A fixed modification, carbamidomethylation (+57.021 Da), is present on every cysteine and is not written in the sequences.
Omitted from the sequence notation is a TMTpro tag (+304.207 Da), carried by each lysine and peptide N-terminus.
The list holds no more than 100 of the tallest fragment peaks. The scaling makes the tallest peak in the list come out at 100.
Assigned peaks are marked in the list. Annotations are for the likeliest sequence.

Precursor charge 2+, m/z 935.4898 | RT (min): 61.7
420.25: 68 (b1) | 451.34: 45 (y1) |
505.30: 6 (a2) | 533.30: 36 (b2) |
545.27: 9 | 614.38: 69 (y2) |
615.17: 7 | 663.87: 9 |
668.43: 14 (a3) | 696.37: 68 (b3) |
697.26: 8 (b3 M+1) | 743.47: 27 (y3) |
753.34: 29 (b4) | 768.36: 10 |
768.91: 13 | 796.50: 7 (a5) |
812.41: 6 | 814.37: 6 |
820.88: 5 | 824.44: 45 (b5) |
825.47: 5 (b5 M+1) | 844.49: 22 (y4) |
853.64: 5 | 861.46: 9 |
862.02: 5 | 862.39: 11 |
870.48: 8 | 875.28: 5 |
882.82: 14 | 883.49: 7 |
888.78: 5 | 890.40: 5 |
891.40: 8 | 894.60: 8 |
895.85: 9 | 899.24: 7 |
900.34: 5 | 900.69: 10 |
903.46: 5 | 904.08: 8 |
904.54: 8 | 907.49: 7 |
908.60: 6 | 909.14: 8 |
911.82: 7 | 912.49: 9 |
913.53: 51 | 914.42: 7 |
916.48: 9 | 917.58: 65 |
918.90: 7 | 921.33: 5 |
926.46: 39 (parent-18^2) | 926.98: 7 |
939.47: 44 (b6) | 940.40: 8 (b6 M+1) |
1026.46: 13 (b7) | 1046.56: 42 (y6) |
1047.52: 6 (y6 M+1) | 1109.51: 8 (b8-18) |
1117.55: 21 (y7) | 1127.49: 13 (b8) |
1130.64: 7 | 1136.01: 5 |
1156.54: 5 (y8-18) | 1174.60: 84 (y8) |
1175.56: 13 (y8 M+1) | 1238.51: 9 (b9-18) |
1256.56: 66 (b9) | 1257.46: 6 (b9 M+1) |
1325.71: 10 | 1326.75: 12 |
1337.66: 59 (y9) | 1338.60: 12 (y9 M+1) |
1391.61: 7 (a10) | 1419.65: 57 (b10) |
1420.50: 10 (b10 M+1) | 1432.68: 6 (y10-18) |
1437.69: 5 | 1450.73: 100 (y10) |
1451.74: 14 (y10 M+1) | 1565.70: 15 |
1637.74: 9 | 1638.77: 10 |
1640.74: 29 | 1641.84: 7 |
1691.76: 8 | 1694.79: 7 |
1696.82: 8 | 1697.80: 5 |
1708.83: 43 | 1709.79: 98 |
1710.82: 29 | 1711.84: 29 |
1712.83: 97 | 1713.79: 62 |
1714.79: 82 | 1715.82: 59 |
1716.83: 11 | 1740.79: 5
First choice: DLYGAN(+0.98)STEYK (high, 99%)
Precursor mass error: -0.1 ppm
Explained intensity: 51%
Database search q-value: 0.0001

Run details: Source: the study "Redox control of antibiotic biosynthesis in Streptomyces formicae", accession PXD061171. The origin of the sample is Streptomyces formicae. Sample details: material: whole-cell biomass; medium: SFM agar; time: 5 days growth. Protease for the digest: trypsin. These are CID spectra acquired on Orbitrap Eclipse. Fragments were measured at unit resolution, so match them within 0.5 m/z.